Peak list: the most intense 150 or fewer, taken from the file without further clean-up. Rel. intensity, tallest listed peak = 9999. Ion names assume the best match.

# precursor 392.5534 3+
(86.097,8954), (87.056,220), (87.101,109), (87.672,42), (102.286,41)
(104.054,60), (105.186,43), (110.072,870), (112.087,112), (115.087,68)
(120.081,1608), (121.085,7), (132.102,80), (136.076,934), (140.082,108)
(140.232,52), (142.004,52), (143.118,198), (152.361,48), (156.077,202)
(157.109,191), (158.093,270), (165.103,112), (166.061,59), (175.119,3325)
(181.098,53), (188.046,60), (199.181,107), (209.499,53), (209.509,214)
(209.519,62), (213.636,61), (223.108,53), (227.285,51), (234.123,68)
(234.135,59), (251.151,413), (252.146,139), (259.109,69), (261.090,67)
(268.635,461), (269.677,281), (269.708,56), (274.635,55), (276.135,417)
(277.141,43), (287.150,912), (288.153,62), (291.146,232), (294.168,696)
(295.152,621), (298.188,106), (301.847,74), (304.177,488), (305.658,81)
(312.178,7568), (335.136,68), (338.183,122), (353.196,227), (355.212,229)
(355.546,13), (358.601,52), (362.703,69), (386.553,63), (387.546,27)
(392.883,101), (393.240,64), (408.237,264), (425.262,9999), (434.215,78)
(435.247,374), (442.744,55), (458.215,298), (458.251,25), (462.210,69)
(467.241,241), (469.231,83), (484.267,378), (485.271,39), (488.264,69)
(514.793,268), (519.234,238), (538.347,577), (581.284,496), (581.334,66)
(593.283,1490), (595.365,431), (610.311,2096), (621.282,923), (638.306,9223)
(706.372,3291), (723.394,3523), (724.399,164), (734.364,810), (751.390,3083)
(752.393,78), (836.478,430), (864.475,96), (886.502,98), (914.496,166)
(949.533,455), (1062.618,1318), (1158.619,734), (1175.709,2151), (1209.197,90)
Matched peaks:
y3	425.262
b5	638.306
imm. L/I	86.097
y2	312.178
a6	723.394
y1	175.119
b6	751.390
a5	610.311
imm. F	120.081
imm. Y	136.076
b5-17	621.282
b2-17	287.150
imm. H	110.072
b6-17	734.364
y2-18	294.168
y2-17	295.152
y4	538.347
b4	581.284
b2	304.177
y5	595.365
a7	836.478
internal IH	251.151
y4^2	269.677
y1-17	158.093
y8^2	514.793
y3-17	408.237
b3	467.241
b4^2	291.146
y6^2	355.212
imm. N	87.056
y1-18	157.109
a6+i	724.399
imm. R-17	112.087
imm. L/I+i	87.101
y5^2	298.188
b7	864.475
internal RYN	434.215
b6+i	752.393
b3^2	234.123
internal YNG	335.136
parent-18^3	386.553
b2-17+i	288.153
imm. F+i	121.085
Best hit: FRYNGLIHR
Confidence: very high, 99%
Not ruled out: none found
PTMs: none; Molecular formula: C54H82N18O12; Monoisotopic mass: 1174.6360 Da; Precursor error: +2.0 ppm; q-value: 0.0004; Taxon: Homo sapiens; Residues the ladder does not order: none

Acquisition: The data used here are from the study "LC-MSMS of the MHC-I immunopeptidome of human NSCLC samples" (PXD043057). The sample comes from Homo sapiens. Sample conditions: material: lung tumor tissue; clinical group: non-small cell lung carcinoma; extract: MHC class I immunoprecipitation (W6/32), eluted peptides. No enzymatic digestion preceded the measurement of these peptides. The experiment used orbitrap as its mass spectrometer.